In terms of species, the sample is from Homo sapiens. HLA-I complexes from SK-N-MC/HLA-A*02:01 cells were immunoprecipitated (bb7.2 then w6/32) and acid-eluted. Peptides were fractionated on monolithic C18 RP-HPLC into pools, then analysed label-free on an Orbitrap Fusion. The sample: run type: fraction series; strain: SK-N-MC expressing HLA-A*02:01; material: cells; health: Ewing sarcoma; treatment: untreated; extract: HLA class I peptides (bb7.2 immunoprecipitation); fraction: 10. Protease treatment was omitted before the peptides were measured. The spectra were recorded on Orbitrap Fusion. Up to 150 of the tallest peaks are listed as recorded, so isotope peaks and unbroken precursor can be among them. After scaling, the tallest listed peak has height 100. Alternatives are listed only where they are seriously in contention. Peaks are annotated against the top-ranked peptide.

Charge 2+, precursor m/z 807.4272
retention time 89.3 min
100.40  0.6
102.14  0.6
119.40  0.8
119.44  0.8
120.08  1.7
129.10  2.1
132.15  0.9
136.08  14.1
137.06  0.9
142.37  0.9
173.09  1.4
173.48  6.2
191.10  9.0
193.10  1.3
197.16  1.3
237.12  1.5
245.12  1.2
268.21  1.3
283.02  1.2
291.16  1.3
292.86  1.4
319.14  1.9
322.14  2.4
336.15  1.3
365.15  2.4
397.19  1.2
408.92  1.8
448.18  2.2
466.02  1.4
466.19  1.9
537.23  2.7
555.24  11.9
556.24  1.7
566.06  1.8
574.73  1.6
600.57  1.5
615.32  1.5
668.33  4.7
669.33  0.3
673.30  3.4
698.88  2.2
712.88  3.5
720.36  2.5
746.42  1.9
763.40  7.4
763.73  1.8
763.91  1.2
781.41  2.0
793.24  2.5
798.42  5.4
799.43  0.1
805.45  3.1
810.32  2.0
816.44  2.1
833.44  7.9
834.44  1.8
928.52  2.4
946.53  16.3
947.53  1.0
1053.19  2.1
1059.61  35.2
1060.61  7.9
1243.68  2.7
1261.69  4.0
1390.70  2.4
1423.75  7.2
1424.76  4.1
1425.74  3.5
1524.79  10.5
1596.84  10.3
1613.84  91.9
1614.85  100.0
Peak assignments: 191.10 y2 +TA, 555.24 y6, 668.33 y7 +I, 781.41 y8 +L, 720.36 b6, 833.44 b7 +I, 946.53 b8 +L, 1059.61 b9 +I, 1423.75 b13, 1524.79 b14 +T, 173.09 y2-H2O, 336.15 y3-H2O, 537.23 y6-H2O, 763.40 y8-H2O, 615.32 b5-H2O, 928.52 b8-H2O, 805.45 a7, 798.42 precursor-H2O²⁺, 1613.84 precursor, 322.14 int GYT, 365.15 int GSGY, 120.08 F immonium, 136.08 Y immonium, 556.24 y6 M+1, 669.33 y7 M+1, 834.44 b7 M+1, 947.53 b8 M+1, 1060.61 b9 M+1, 1424.76 b13 M+1, 1614.85 precursor M+1
Proposed peptide: KLFDESILIGSGYTA
Confidence: 0.90
Monoisotopic mass: 1612.8348 Da | Precursor error: +3.1 ppm | Matched intensity: 81%